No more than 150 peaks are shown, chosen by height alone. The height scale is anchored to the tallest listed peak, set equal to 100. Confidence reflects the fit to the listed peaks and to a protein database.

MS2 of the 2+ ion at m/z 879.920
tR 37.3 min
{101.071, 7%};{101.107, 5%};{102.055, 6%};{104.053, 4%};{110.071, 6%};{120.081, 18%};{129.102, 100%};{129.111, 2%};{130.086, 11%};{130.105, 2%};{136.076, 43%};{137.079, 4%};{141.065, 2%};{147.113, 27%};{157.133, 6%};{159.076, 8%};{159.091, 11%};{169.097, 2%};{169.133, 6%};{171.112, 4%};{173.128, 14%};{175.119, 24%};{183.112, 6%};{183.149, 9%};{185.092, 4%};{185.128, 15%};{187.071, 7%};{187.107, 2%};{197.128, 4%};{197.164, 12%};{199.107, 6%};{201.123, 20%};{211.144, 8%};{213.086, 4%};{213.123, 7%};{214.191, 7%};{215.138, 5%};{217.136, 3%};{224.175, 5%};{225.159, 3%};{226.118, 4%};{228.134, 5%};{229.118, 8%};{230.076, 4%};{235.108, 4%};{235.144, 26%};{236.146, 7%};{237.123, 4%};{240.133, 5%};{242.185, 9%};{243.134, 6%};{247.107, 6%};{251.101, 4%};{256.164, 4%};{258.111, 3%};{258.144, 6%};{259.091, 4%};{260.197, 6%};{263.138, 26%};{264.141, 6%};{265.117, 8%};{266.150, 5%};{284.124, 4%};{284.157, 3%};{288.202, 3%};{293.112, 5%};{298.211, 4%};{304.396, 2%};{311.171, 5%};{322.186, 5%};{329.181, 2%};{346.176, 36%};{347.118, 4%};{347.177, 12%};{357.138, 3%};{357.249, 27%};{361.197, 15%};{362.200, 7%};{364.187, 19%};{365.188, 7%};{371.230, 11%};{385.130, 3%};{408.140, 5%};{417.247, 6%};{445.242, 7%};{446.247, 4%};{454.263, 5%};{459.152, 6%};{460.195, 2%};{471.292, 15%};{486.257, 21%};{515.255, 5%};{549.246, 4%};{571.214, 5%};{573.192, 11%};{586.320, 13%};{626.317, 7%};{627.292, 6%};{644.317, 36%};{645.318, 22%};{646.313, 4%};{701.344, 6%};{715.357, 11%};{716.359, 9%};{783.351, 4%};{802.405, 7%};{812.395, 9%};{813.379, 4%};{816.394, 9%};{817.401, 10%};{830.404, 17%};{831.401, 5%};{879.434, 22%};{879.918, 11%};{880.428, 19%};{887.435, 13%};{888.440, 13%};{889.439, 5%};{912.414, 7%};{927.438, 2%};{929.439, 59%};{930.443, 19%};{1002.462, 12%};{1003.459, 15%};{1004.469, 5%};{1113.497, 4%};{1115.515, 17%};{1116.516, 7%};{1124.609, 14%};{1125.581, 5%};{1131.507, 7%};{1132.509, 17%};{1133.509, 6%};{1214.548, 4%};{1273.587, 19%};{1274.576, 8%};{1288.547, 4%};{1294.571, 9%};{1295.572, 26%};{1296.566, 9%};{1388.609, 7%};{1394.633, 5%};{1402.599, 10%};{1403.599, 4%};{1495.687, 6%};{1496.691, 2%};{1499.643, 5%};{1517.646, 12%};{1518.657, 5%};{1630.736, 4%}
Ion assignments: [(147.113, "y1 +K"), (260.197, "y2 +L"), (357.249, "y3 +P"), (471.292, "y4 +N"), (586.320, "y5 +D"), (701.344, "y6 +D"), (929.439, "y8 +PM"), (1115.515, "y9 +W"), (1273.587, "y11 +GT"), (1388.609, "y12 +D"), (1517.646, "y13 +E"), (1630.736, "y14 +I"), (242.185, "b2 +KI"), (371.230, "b3 +E"), (486.257, "b4 +D"), (644.317, "b6 +GT"), (830.404, "b7 +W"), (1288.547, "b11"), (1402.599, "b12 +N"), (1499.643, "b13 +P"), (129.102, "y1-H2O"), (130.086, "y1-NH3"), (454.263, "y4-NH3"), (912.414, "y8-NH3"), (224.175, "b2-H2O"), (225.159, "b2-NH3"), (626.317, "b6-H2O"), (627.292, "b6-NH3"), (812.395, "b7-H2O"), (813.379, "b7-NH3"), (101.107, "a1"), (214.191, "a2"), (802.405, "a7"), (879.918, "p^2+"), (459.152, "int. PMDD"), (102.055, "imm E"), (104.053, "imm M"), (159.091, "imm W"), (130.105, "y1-H2O iso1"), (645.318, "b6 iso1"), (831.401, "b7 iso1"), (930.443, "y8 iso1"), (1116.516, "y9 iso1"), (1403.599, "b12 iso1"), (1518.657, "y13 iso1")]
Assignment: KIEDGTWPMDDNPLK
Probability correct: 99%
Calculated mass: 1757.8294 Da
Explained intensity: 41%
Backbone bonds with an ion: 12 of 14
Observed mass: 1757.825 Da
Stretches of unproven order: G5-T6, P8-M9

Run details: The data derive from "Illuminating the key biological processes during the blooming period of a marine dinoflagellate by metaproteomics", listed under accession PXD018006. Sample: Prorocentrum donghaiense. Sample details: material: cells (field phytoplankton); setting: coastal sea, dinoflagellate bloom area; extract: tryptic peptides, high-pH reversed-phase fraction. Protein cleavage by trypsin. Instrument: Q Exactive HF, HCD.